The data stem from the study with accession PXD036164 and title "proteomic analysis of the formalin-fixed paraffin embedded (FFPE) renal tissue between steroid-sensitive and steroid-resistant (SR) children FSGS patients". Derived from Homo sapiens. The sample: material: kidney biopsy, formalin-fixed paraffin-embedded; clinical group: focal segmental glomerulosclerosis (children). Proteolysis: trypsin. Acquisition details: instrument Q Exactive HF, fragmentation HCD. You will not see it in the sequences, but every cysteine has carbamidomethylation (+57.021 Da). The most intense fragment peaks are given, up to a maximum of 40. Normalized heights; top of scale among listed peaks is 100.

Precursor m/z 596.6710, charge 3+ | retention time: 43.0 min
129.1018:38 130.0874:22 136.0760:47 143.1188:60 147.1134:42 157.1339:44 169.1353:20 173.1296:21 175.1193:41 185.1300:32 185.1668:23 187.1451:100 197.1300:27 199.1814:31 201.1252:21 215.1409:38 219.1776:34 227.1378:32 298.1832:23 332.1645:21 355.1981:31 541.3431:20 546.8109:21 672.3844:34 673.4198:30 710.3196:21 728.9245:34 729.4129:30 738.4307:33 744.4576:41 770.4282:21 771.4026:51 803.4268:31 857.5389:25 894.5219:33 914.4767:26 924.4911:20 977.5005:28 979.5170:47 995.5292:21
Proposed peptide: LAM[+15.9949]LEEDLLALK[+14.0157]SPSK 0.80
Neutral mass: 1786.991 Da
Peak labels:
y1-H2O 129.1018
y1-NH3 130.0874
y1 147.1134
a2 157.1339
b2 185.1300
b3 332.1645
y12^2 672.3844
y6 673.4198
y13^2 728.9245
b13^2 729.4129
y7 744.4576
y8 857.5389